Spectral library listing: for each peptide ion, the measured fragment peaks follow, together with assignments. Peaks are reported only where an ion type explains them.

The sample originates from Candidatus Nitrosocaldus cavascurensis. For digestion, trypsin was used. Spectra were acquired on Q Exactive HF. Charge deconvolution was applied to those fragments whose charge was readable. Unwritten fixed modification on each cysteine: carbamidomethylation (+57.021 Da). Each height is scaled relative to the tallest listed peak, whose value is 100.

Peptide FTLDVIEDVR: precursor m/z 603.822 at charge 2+
86.097 | 64.1 imm L/I; 102.055 | 5.4 imm E; 120.081 | 64.3 imm F
158.092 | 4.9 y1-NH3; 175.119 | 21.1 y1; 187.144 | 14.6 int(TL-CO)
197.129 | 7.3 int(TL-H2O); 201.124 | 8.3 int(LD-CO); 213.160 | 5.1 int(VI)
215.139 | 10.8 int(TL); 221.128 | 62.0 a2; 229.118 | 9.2 int(LD)
231.112 | 30.9 b2-H2O; 249.124 | 41.3 b2; 274.187 | 83.2 y2
328.186 | 8.2 int(LDV); 330.165 | 8.5 int(TLD); 344.197 | 11.4 b3-H2O
389.214 | 8.0 y3; 477.233 | 16.9 b4; 518.257 | 21.0 y4
631.340 | 59.4 y5; 730.408 | 51.7 y6; 845.437 | 84.0 y7
958.519 | 100.0 y8; 1059.573 | 13.6 y9
How sure: almost certain

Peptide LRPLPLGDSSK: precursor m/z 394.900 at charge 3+
84.081 | 10.6 imm K-NH3; 86.097 | 47.2 imm L/I; 129.102 | 12.3 y1-H2O
130.086 | 6.3 y1-NH3; 143.118 | 21.7 int(LG-CO); 147.113 | 13.4 y1
171.113 | 7.3 int(LG); 175.119 | 7.5 b3-H2O(2+); 183.149 | 15.7 int(PL-CO)
211.144 | 6.5 int(PL); 234.145 | 11.8 y2; 253.166 | 8.1 b2-NH3
270.193 | 6.5 b2; 321.177 | 18.7 y3; 367.245 | 7.2 b3
436.203 | 4.4 y4; 452.334 | 19.0 a4; 475.214 | 3.2 y5-H2O
480.329 | 100.0 b4; 493.225 | 52.2 y5; 549.386 | 15.0 a5
577.382 | 24.6 b5; 606.309 | 22.4 y6; 703.361 | 13.3 y7
How sure: almost certain